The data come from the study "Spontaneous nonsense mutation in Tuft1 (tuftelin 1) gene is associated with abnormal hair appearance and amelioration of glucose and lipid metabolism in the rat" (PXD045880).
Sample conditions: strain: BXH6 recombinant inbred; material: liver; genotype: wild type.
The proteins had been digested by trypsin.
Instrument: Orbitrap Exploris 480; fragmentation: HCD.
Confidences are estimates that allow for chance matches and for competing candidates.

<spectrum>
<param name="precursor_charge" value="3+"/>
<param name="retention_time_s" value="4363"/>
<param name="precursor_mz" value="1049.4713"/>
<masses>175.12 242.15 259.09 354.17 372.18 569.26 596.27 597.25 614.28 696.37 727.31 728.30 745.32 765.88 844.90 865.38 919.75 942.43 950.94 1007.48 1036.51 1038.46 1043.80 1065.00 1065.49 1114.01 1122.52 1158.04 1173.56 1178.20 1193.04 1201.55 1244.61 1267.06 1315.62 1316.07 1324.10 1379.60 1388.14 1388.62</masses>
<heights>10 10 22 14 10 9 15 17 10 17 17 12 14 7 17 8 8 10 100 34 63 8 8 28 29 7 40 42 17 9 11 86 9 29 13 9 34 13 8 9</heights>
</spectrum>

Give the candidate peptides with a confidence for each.
EELQNMSADDLPDSASQAAHPQDSALSYR, probability 0.99

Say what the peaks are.
y1 +R (175.12), y6 (696.37), y9 +PQD (1036.51), y10 +H (1173.56), y11 +A (1244.61), y12 +A (1315.62), y14^2+ +SQ (765.88), y16^2+ +SA (844.90), y18^2+ +PD (950.94), y19^2+ +L (1007.48), y20^2+ +D (1065.00), y21^2+ +D (1122.52), y22^2+ +A (1158.04), y23^2+ +S (1201.55), y24^2+ +M (1267.06), y25^2+ +N (1324.10), y26^2+ +Q (1388.14), b2 +EE (259.09), b3 +L (372.18), b5 +QN (614.28), b6 +M (745.32), y18-NH3^2+ (942.43), y21-NH3^2+ (1114.01), y23-NH3^2+ (1193.04), y26-NH3^2+ (1379.60), b3-H2O (354.17), b5-H2O (596.27), b5-NH3 (597.25), b6-H2O (727.31), b6-NH3 (728.30), precursor-NH3^3+ (1043.80), int LQ (242.15)

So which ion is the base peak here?
The ion at m/z 950.94 is y18^2+, corresponding to the last 18 residues (PDSASQAAHPQDSALSYR), charge 2+.

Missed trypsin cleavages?
There are none.

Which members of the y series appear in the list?
y1, y6, y9, y10, y11, y12, y14, y16, y18, y19, y20, y21, y22, y23, y24, y25 and y26.

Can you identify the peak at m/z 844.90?
Peak m/z 844.90 -> y16^2+: the last 16 residues (SASQAAHPQDSALSYR), charge 2+.